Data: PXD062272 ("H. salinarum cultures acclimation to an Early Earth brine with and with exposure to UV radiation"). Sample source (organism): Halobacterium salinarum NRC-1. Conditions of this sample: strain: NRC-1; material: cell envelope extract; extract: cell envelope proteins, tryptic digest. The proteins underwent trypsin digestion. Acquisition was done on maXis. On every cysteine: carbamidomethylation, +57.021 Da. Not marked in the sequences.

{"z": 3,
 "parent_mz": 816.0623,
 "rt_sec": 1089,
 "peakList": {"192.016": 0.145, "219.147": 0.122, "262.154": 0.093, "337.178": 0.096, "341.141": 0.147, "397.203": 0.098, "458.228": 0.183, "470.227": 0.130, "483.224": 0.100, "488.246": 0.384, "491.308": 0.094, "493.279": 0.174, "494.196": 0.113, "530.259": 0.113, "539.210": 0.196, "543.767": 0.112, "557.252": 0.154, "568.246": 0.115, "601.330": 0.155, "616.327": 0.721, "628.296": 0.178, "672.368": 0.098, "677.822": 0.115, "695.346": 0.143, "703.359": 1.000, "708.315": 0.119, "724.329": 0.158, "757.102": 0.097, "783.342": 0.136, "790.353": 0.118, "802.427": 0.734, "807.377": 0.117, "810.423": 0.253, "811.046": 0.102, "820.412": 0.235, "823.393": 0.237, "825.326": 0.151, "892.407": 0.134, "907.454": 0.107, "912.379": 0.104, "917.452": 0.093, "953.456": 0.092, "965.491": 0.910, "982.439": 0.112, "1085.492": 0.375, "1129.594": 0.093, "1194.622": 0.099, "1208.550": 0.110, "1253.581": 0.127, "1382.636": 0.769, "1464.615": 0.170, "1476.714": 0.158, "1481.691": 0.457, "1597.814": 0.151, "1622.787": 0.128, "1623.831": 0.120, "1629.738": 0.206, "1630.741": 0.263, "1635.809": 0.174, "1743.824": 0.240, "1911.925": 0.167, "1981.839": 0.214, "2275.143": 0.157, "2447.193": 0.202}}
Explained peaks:
m/z 616.327: y6
m/z 703.359: y7
m/z 802.427: y8
m/z 965.491: y9
m/z 1476.714: y14
m/z 724.329: b7
m/z 823.393: b8
m/z 1085.492: b10
m/z 1253.581: b12
m/z 1382.636: b13
m/z 1481.691: b14
m/z 1743.824: b16
m/z 953.456: b9-NH3
m/z 397.203: int. PAEV
m/z 568.246: int. PNNQN
Sequence: VGPNNQNVFDPAEVYVSPGDTVK 90%
Modifications: none
Chemical formula: C108H164N28O37
Explained intensity: 46%
Bond coverage: 10 of 22
Source protein: Halocyanin HcpE (hcpE, Q9HRQ9)
Neutral mass: 2445.165 Da